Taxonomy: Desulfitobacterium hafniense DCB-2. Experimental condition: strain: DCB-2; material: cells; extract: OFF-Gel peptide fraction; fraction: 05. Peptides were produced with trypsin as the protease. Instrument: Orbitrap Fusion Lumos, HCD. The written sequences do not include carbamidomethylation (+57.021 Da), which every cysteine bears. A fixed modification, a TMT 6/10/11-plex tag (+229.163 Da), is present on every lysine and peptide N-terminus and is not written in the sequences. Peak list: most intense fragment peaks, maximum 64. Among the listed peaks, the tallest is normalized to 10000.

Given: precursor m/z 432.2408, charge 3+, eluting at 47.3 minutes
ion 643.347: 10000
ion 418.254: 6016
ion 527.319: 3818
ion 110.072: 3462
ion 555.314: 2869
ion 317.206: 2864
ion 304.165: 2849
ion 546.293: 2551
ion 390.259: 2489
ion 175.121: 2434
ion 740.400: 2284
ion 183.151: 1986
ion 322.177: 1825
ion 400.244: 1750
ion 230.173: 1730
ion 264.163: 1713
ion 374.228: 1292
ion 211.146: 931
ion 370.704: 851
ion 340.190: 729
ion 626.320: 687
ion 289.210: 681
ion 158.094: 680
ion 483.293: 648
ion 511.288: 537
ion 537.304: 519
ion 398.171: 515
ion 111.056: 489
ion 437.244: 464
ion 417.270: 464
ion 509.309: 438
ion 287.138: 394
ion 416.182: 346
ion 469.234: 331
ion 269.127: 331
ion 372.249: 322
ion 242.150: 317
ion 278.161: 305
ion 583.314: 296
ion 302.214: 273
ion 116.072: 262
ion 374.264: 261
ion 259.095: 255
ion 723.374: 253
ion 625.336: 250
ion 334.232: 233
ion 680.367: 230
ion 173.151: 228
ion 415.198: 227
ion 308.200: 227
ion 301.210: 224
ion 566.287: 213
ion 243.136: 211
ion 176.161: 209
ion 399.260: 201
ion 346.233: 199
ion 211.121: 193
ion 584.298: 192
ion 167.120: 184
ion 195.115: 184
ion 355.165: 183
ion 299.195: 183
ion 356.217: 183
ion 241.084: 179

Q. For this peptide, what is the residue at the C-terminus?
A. Arginine [R].

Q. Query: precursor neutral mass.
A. It is 1293.701 Da, since (m/z − 1.00728) × 3 gives that value.

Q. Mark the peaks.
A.
mz,ion
175.121,y1
304.165,y2
546.293,y4
643.347,y5
322.177,y5(2+)
740.400,y6
370.704,y6(2+)
317.206,b1
418.254,b2
555.314,b3
278.161,b3(2+)
158.094,y1-17
287.138,y2-17
415.198,y3-18
416.182,y3-17
625.336,y5-18
626.320,y5-17
723.374,y6-17
400.244,b2-18
537.304,b3-18
289.210,a1
390.259,a2
527.319,a3
167.120,int PP-28
183.151,int PI-28
195.115,int PP
211.146,int PI
241.084,int EE-18
243.136,int IE
259.095,int EE
308.200,int PPI
340.190,int PIE
437.244,int PPIE
469.234,int PIEE
566.287,int PPIEE
110.072,imm(H)
230.173,tag ion

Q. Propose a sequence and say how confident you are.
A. STHPPIEER, very strong

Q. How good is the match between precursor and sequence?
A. The deviation from the calculated m/z of 432.2366 is +9.7 ppm.

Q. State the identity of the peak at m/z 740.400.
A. Assignment for m/z 740.400: y6, i.e. the last 6 residues (PPIEER), charge 1+.

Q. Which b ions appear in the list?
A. b1, b2 and b3.

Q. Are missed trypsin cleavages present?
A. No site was missed.